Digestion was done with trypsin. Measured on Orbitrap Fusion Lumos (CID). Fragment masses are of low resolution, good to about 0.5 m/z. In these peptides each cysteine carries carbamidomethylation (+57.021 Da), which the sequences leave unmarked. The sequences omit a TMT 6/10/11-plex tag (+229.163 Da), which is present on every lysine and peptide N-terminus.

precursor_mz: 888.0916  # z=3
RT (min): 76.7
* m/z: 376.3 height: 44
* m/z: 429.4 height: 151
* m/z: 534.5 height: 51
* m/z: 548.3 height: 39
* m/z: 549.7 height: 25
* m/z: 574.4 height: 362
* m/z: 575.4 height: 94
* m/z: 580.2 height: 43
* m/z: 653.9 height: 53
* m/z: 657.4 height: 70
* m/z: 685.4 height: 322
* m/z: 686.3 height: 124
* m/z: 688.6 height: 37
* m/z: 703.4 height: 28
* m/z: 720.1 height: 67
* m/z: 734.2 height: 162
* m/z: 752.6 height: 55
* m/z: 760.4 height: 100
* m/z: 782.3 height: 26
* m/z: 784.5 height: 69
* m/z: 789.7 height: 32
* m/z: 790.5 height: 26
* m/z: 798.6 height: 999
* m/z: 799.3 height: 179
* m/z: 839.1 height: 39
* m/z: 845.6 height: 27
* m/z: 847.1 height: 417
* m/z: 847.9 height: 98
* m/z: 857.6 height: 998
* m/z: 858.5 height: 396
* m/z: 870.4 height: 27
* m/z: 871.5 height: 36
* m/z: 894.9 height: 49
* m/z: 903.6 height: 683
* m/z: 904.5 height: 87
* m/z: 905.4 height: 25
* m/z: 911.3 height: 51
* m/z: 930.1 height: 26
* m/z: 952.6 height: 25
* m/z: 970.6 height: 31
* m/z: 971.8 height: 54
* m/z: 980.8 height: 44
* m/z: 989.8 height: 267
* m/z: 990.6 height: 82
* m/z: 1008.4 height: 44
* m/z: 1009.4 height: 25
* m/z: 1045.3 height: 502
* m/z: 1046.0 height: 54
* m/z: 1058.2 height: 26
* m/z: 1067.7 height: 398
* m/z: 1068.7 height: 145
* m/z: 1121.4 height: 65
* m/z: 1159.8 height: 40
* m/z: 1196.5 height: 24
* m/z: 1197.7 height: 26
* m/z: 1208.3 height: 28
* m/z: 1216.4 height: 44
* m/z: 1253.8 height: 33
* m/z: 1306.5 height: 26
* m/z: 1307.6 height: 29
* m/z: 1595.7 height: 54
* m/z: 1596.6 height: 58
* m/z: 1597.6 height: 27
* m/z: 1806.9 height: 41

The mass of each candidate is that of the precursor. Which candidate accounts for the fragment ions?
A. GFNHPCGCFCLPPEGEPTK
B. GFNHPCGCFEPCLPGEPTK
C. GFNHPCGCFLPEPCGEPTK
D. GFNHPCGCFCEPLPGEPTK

GFNHPCGCFCEPLPGEPTK, candidate D.

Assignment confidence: 99%
Fragment ions:
ion	m/z
y1	376.3
y6^2	429.4
y8^2	534.5
b3	548.3
y3	574.4
y3 13C	575.4
b8^2	580.2
b9^2	653.9
a4	657.4
b4	685.4
b4 13C	686.3
y4	703.4
b10^2	734.2
y11^2	752.6
y5	760.4
b11^2	798.6
b12^2	847.1
y6	857.6
y6 13C	858.5
b13^2	903.6
y7-H2O	952.6
y7	970.6
y15^2	989.8
b16^2	1045.3
y16^2	1058.2
y8	1067.7
y8 13C	1068.7
b9	1306.5
b11	1595.7
b11 13C	1596.6